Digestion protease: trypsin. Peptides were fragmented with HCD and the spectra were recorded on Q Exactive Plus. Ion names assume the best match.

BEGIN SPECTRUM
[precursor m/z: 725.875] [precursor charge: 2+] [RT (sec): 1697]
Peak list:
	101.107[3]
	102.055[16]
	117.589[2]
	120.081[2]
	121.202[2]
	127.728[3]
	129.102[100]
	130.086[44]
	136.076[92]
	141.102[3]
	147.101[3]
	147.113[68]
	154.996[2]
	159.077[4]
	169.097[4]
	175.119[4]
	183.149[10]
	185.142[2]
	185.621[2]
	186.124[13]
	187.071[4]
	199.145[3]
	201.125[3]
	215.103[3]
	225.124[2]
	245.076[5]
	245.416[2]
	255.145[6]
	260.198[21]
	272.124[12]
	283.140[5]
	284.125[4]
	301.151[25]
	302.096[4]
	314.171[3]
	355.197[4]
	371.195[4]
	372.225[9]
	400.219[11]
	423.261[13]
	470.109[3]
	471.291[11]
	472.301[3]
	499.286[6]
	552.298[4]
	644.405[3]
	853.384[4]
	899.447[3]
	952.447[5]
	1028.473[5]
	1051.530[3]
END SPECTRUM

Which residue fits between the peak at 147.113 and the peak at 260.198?
The step is 113.085; leucine or isoleucine (L/I) has residue mass 113.084 and matches it.

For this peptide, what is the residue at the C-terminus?
The residue is lysine (K).

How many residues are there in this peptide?
13 amino acid residues.

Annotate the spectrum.
101.107 = a1, 102.055 = imm E, 129.102 = y1-H2O, 130.086 = y1-NH3, 136.076 = imm Y, 147.113 = y1, 159.077 = internal DA-CO, 169.097 = b2-NH3, 186.124 = b2, 187.071 = internal DA, 199.145 = internal VV, 215.103 = internal DV, 245.076 = internal DE, 260.198 = y2, 272.124 = internal GDV, 283.140 = b3-H2O, 284.125 = b3-NH3, 301.151 = b3, 302.096 = internal DAD, 314.171 = internal DVV, 371.195 = internal GDVV, 372.225 = a4, 400.219 = b4, 423.261 = y3, 471.291 = a5, 499.286 = b5, 552.298 = y4, 853.384 = y7, 899.447 = b9, 952.447 = y8, 1028.473 = b10, 1051.530 = y9

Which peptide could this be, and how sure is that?
KGDVVVDADEYIK
Assignment confidence: secure